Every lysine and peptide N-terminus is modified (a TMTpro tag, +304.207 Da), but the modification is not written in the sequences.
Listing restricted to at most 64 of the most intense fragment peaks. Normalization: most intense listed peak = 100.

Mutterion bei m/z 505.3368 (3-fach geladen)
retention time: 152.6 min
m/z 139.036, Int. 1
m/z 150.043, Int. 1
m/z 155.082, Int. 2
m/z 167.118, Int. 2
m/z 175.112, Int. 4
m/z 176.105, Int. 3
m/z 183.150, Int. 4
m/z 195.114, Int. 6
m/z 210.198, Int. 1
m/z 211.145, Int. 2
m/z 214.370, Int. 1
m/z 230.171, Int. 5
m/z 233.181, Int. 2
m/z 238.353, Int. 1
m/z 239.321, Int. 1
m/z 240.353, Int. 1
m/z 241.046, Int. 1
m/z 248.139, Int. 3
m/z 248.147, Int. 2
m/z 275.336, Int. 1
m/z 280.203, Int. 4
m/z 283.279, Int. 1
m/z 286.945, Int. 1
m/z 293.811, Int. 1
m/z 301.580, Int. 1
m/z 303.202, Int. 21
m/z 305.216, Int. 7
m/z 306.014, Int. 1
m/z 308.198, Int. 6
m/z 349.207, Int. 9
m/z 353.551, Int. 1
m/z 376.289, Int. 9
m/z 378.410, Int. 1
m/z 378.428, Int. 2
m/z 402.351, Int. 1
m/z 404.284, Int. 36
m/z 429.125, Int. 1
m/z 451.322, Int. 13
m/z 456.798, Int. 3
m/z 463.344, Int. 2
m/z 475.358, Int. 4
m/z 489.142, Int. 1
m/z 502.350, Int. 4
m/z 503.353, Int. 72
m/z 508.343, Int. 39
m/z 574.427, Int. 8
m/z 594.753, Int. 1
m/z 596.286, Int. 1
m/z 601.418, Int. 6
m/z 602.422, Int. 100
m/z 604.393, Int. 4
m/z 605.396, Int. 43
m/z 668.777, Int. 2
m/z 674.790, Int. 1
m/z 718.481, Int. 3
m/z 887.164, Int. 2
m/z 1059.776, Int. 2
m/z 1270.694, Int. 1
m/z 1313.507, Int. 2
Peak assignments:
y1: 451.322
y2: 508.343
y3: 605.396
y3^2: 303.202
y4: 718.481
y6^2: 456.798
b1: 404.284
b2: 503.353
b3: 602.422
a1: 376.289
a2: 475.358
a3: 574.427
internal PG: 155.082
internal PP-CO: 167.118
internal PL-CO: 183.150
internal PP: 195.114
internal PL: 211.145
internal PPL: 308.198
tag ion: 305.216
ID: VVVPPLPGK (prob. 99%)
Chemical formula: C60[13C]14H126N12[15N]4O16
Calculated monoisotopic mass: 1512.9889 Da
Mass error: -0.2 ppm
Explained intensity: 82%
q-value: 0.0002
Protein: Sorting nexin-3 (Snx3, O70492)
Residues: 87-95
Organism: Mus musculus
Observed mass: 1512.989 Da

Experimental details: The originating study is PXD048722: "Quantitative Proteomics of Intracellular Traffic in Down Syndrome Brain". The sample is from Mus musculus. Sample details: strain: Ts65Dn x B6C3F1 offspring; material: cerebral cortex synaptic fraction; extract: Triton-insoluble synaptic fraction. Enzyme used for proteolysis: trypsin. The peptides were measured on Orbitrap Fusion.